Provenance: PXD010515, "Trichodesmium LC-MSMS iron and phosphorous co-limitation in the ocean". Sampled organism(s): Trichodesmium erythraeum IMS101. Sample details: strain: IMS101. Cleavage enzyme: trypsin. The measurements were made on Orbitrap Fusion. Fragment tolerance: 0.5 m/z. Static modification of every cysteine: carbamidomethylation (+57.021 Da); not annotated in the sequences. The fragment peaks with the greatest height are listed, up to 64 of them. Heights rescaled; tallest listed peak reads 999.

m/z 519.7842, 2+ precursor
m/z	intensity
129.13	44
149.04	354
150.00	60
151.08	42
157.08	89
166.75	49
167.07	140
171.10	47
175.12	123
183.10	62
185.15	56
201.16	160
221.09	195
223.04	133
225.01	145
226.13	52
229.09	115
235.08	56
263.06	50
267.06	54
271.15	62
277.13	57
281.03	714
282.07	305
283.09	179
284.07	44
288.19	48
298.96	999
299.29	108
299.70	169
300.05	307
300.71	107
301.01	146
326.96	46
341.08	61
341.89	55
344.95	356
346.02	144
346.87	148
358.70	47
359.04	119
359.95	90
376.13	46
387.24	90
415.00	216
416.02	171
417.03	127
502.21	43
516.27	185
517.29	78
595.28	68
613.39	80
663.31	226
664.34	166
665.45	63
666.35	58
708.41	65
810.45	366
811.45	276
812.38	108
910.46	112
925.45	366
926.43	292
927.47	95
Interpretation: IDFFEVIR [0.90]
Modified residues: none
Formula: C50H75N11O13
Cleavages seen: 7 of 7
From protein: Polyphosphate kinase (ppk, Q116U7)
Location: 364-371
Organism: Trichodesmium erythraeum
Order taken from the database: none
Interpreted peaks: 175.12 -> y1 | 288.19 -> y2 | 387.24 -> y3 | 516.27 -> y4 | 663.31 -> y5 | 810.45 -> y6 | 925.45 -> y7 | 229.09 -> b2 | 376.13 -> b3 | 157.08 -> y1-H2O | 271.15 -> y2-NH3 | 201.16 -> a2 | 517.29 -> y4 iso1